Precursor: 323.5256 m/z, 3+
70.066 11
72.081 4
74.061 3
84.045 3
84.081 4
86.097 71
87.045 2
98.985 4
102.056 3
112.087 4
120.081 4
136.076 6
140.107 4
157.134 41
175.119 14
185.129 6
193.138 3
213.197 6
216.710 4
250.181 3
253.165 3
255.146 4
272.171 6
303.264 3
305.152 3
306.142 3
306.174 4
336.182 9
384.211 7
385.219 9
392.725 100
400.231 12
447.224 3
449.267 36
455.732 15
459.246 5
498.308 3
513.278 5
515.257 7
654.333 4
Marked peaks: 175.119 = y1 +R, 272.171 = y2 +P, 400.231 = y3 +Q, 515.257 = y4 +D, 336.182 = y5²⁺ +R, 392.725 = y6²⁺ +L, 449.267 = y7²⁺ +L, 185.129 = b2 +AL, 255.146 = y2-NH3, 654.333 = y5-NH3, 384.211 = y6-NH3²⁺, 157.134 = a2, 385.219 = int. LRD, 498.308 = int. LLRD, 513.278 = int. LRDQ, 70.066 = imm. P, 84.045 = imm. Q-NH3, 86.097 = imm. L/I, 112.087 = imm. R-NH3
Match: ALLRDQPR
ID confidence: very strong, 99%
Precursor mass error: -1.4 ppm
Share of listed intensity explained: 80%
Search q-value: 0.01
Protein match: Ribosomal RNA processing protein 1 homolog A (RRP1, P56182)
Residues: 416-423
Species: Homo sapiens
Residues the ladder does not order: none

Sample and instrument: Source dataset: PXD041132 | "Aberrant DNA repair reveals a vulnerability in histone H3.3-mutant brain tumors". Derived from Homo sapiens. Experimental condition: strain: U2OS; material: cells (histone gel bands from total extract). The digestion used trypsin. Mass spectrometer Q Exactive HF, fragmentation HCD.